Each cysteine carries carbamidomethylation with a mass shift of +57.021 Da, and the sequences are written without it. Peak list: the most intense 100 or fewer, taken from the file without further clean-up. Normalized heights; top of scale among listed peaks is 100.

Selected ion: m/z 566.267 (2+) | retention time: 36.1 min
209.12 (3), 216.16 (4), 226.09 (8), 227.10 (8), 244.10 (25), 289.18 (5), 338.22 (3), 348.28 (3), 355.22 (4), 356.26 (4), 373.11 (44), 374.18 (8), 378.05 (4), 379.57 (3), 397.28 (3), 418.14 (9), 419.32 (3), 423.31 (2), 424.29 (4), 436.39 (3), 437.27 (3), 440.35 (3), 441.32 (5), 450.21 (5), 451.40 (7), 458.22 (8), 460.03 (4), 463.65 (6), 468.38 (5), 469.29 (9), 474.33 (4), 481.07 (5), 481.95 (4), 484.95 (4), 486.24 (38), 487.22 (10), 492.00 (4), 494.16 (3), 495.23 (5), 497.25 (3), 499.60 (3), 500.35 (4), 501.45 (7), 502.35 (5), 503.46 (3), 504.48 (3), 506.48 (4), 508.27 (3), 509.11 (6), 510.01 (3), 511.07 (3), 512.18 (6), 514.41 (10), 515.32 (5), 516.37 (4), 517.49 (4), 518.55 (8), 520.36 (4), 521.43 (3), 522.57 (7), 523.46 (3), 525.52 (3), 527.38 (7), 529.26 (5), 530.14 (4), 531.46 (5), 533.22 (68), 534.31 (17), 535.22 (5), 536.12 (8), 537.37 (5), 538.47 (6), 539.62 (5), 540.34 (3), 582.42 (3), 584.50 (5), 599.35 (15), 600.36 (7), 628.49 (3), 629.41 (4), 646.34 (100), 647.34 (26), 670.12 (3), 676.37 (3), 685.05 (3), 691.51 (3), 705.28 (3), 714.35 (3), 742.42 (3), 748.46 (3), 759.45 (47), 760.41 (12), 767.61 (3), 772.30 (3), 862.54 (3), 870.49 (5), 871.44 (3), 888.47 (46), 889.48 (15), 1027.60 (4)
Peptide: NEEIIDENR, probability 99%
Mods: none; Formula: C45H74N14O20; Theoretical neutral mass: 1130.5204 Da; Explained intensity: 63%; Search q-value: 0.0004; Source protein: ABC transporter ATP binding protein (mhp512, Q600E3); Neutral mass: 1130.519 Da
Peak identities: 289.18: y2, 418.14: y3, 533.22: y4, 646.34: y5, 759.45: y6, 888.47: y7, 244.10: b2, 373.11: b3, 486.24: b4, 599.35: b5, 714.35: b6, 742.42: y6-NH3, 870.49: y7-H2O, 226.09: b2-H2O, 355.22: b3-H2O, 469.29: b4-NH3, 216.16: a2, 458.22: a4, 374.18: b3 13C, 419.32: y3 13C, 487.22: b4 13C, 534.31: y4 13C, 600.36: b5 13C, 647.34: y5 13C, 760.41: y6 13C, 889.48: y7 13C

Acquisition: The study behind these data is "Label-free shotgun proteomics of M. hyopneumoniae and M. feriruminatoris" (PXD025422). The study's record names Mesomycoplasma hyopneumoniae 232 and Mycoplasma feriruminatoris. Recorded for this sample: strain: 232; material: cells; medium: Hayflick medium without glucose with 0.5% sodium pyruvate; time: 48 h growth. The protein sample was treated with trypsin for digestion. MS/MS on LTQ Orbitrap Velos, fragmentation by CID. Expect fragment mass errors of up to 0.5 m/z.